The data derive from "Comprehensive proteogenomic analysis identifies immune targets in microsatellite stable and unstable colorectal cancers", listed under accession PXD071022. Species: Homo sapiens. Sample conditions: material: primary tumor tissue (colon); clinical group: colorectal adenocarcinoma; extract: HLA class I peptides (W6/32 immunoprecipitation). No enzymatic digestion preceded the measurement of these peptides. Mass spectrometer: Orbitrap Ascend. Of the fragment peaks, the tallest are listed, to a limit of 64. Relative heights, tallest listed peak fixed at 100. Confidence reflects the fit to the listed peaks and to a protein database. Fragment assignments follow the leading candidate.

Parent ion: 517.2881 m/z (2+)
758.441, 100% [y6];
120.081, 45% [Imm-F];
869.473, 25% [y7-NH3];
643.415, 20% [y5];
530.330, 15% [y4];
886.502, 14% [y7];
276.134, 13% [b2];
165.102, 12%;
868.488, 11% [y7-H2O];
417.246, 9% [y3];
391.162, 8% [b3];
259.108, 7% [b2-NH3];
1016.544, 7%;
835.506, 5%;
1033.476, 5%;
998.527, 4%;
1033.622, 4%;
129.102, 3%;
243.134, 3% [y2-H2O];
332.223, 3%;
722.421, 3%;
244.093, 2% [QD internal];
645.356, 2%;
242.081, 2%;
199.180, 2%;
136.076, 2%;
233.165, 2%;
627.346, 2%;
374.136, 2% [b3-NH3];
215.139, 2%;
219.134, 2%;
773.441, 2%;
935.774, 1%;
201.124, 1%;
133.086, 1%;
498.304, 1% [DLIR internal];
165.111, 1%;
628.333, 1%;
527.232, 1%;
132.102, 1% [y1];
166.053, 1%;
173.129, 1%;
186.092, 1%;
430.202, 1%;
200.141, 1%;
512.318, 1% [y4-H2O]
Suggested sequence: FQDLIREL [99%]
Modified residues: none; Molecular formula: C47H76N12O14; Calculated monoisotopic mass: 1032.5604 Da; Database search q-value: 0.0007; From protein: Probable helicase with zinc finger domain (HELZ, P42694); Organism: Homo sapiens; Observed mass: 1032.562 Da; Order taken from the database: R6-E7